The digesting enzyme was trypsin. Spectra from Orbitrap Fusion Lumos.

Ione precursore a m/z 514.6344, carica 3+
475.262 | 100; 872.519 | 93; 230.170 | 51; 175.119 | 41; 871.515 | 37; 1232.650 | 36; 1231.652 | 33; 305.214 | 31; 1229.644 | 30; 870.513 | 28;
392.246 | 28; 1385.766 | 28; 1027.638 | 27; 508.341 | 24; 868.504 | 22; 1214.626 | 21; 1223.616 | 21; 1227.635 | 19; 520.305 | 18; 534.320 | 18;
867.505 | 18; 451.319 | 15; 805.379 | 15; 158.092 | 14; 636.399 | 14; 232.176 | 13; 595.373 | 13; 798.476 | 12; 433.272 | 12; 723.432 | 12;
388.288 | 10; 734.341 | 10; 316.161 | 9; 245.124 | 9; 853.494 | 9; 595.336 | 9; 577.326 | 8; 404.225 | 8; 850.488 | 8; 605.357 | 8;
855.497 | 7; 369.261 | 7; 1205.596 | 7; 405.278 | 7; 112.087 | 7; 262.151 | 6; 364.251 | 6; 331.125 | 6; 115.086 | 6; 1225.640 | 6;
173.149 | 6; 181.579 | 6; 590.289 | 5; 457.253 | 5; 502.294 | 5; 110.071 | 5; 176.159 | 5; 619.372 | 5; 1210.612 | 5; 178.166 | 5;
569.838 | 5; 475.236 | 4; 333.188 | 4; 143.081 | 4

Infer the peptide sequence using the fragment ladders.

Charge 3+ and m/z 514.6344 put the neutral mass of the precursor at 1540.881 Da.

y fragments, read from the C-terminus, starting with one water and one proton (19.018):
y1 175.119: +156.101 = R
y2 262.151: +87.032 = S
y3 333.188: +71.037 = A
y4 404.225: +71.037 = A
y5 475.262: +71.037 = A
y6 590.289: +115.027 = D
y8 734.341: +144.052 = a gap (could be G + S, in either order)
y9 805.379: +71.038 = A
Remaining mass between the last y ion and MH+: 736.51 = K(+304.21) with the terminal +304.21

Reading, N- to C-terminus: (tmtpro)-K(tmtpro)A[gap 144.052]DAAASR (unresolved stretches are given as masses).

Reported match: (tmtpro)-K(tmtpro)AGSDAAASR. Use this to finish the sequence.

- GS: calculated 144.053, observed 144.052
Calculated mass 1540.882 Da; observed 1540.881 Da.

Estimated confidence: 99%
Annotated peaks: 475.262: y5, 175.119: y1, 305.214: tag ion, 534.320: b5^2, 805.379: y9, 158.092: y1-17, 734.341: y8, 316.161: y3-17, 245.124: y2-17, 404.225: y4, 605.357: b7^2, 369.261: b1^2, 112.087: Imm-R-17, 262.151: y2, 331.125: int AGSD, 590.289: y6, 457.253: y5-18, 569.838: b6^2, 333.188: y3